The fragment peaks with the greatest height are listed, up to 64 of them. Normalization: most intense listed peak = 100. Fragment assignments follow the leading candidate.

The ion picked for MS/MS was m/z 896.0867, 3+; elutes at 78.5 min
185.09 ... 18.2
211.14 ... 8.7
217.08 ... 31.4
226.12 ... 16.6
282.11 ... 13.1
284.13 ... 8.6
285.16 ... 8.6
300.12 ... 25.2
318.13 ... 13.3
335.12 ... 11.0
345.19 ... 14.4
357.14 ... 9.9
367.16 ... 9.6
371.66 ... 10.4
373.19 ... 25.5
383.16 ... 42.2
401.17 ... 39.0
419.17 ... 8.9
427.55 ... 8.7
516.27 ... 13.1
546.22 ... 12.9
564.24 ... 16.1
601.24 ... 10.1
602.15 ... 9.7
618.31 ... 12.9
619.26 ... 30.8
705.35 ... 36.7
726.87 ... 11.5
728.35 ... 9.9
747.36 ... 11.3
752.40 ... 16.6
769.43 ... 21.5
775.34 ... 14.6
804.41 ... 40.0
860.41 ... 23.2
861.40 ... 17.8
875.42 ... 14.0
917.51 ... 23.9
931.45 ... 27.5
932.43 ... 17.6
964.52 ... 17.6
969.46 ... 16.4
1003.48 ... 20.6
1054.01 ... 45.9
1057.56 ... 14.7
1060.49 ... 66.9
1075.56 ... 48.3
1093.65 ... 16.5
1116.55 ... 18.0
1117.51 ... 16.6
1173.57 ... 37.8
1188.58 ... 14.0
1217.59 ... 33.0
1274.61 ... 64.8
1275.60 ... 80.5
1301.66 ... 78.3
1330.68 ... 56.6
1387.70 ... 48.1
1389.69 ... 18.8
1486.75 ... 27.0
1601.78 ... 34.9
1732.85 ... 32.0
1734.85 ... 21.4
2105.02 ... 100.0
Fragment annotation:
mz,ion
516.27,y3 +H[Carbamidomethyl]FR
860.41,y6 +TNE
931.45,y7 +A
1060.49,y8 +E
1173.57,y9 +L
1274.61,y10 +T
1387.70,y11 +I
1486.75,y12 +V
1601.78,y13 +D
1732.85,y14 +M
2105.02,y18
217.08,b2 +TD
318.13,b3 +T
419.17,b4 +T
371.66,y5-17^2
300.12,b3-18
401.17,b4-18
564.24,b5-18
226.12,int. PAG
373.19,int. PAGF
619.26,int. PAGFMD
Best candidate: TDTTYPAGFMDVITLEATNEH[Carbamidomethyl]FR
Confidence: leaning, 70%
Observed mass: 2685.238 Da

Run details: This sample is of Candida albicans origin. Experimental condition: strain: T0; genotype: wild type; material: cells; medium: YPD; time: exponential phase (OD 1.0-1.5). The protein sample was treated with trypsin for digestion. What were the spectra measured on? Q Exactive.